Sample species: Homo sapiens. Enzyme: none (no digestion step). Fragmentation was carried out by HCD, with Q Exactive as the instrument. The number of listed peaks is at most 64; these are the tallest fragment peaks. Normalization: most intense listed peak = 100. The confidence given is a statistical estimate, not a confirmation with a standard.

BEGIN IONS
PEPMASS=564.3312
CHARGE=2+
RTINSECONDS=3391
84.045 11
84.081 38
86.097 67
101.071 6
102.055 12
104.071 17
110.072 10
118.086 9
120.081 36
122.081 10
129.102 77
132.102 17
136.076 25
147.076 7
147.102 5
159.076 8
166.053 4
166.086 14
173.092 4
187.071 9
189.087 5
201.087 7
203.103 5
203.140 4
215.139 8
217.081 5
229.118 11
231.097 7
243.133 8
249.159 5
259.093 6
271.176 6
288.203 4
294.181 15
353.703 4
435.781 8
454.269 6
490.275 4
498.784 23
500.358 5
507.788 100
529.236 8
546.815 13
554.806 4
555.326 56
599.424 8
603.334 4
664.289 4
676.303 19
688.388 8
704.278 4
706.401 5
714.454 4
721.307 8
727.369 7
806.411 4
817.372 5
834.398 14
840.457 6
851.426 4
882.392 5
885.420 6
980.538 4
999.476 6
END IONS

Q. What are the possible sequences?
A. QERDVVIRL (99%)

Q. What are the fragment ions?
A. {"84.045": "immonium E-H2O", "86.097": "immonium L/I", "101.071": "a1", "102.055": "immonium E", "132.102": "y1", "271.176": "y2-NH3", "288.203": "y2", "435.781": "y7^2", "490.275": "b8-NH3^2", "498.784": "b8^2", "500.358": "y4", "529.236": "b4", "555.326": "precursor-H2O^2", "599.424": "y5", "714.454": "y6", "727.369": "b6", "840.457": "b7"}

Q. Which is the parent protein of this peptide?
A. SWI/SNF-related matrix-associated actin-dependent regulator of chromatin subfamily A containing DEAD/H box 1 (SMARCAD1, Q9H4L7), residues 450 to 458.

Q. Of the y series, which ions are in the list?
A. y1, y2, y4, y5, y6 and y7.

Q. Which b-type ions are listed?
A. b4, b6, b7 and b8.